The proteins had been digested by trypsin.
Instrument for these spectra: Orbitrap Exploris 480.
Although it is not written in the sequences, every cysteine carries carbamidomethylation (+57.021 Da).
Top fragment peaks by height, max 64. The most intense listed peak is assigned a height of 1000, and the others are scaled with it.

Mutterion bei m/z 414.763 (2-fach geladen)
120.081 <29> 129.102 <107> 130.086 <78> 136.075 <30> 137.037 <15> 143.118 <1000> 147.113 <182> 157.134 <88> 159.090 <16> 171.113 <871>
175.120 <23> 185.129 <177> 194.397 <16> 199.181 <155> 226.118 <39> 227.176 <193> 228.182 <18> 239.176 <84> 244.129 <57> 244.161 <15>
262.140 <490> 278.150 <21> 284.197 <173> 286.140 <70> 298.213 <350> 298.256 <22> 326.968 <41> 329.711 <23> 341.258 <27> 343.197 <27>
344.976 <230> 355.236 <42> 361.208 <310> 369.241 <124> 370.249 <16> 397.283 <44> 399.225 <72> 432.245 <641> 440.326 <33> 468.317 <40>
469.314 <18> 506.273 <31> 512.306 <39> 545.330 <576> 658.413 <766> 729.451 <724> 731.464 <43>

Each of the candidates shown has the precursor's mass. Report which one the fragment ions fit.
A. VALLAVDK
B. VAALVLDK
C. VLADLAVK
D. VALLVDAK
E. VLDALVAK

A, namely VALLAVDK. How many b and y ions does each candidate match? 12 for A, 7 for B, 6 for C, 9 for D and 4 for E.

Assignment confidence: 99%
Labelled peaks: a2 = 143.118 | b2 = 171.113 | y6 = 658.413 | y7 = 729.451 | y4 = 432.245 | y5 = 545.330 | y2 = 262.140 | int(ALL) = 298.213 | y3 = 361.208 | int(LL) = 227.176 | y1 = 147.113 | int(AL) = 185.129 | b3 = 284.197 | int(LL-CO) = 199.181 | y1-H2O = 129.102 | int(AL-CO) = 157.134 | y1-NH3 = 130.086 | int(LAVD) = 399.225 | int(AVD) = 286.140 | y2-H2O = 244.129 | b4 = 397.283 | b5 = 468.317 | a5 = 440.326 | y3-H2O = 343.197 | y6++ = 329.711 | int(LL) 13C = 228.182